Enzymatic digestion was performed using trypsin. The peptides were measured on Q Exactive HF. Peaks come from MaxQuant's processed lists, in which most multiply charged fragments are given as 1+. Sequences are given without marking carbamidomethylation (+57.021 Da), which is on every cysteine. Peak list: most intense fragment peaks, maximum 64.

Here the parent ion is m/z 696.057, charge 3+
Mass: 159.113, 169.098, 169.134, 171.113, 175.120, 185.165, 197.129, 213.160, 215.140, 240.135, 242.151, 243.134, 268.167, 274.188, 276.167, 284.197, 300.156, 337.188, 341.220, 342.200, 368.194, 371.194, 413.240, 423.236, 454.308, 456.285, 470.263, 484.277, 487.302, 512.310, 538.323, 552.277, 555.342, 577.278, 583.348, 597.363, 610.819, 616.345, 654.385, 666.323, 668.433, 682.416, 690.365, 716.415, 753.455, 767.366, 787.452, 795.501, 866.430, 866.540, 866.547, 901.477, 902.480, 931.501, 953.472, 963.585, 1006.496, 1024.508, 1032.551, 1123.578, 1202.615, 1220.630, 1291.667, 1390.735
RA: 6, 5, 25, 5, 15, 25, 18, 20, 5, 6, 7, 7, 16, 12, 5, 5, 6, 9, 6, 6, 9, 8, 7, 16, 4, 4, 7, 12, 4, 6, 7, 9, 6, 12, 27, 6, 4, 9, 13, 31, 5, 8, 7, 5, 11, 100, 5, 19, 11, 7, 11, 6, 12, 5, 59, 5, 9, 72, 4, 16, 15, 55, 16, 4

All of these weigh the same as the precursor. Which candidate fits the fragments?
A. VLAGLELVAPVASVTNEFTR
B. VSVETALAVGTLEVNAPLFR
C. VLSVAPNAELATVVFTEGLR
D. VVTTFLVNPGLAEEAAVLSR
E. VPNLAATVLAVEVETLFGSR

Answer: A (VLAGLELVAPVASVTNEFTR).

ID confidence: 0.99
Annotated peaks: 175.120 y1, 276.167 y2, 423.236 y3, 552.277 y4, 666.323 y5, 767.366 y6, 953.472 y8, 1024.508 y9, 1123.578 y10, 1220.630 y11, 610.819 y11 2+, 1291.667 y12, 1390.735 y13, 213.160 b2, 284.197 b3, 341.220 b4, 454.308 b5, 583.348 b6, 795.501 b8, 866.540 b9, 963.585 b10, 1006.496 y9-H2O, 1202.615 y11-H2O, 185.165 a2, 169.098 int AP, 169.134 int PV-CO, 171.113 int GL, 197.129 int PV, 215.140 int LE-CO, 242.151 int LAG, 243.134 int LE, 268.167 int VAP, 300.156 int GLE, 342.200 int ELV, 371.194 int AGLE, 413.240 int GLEL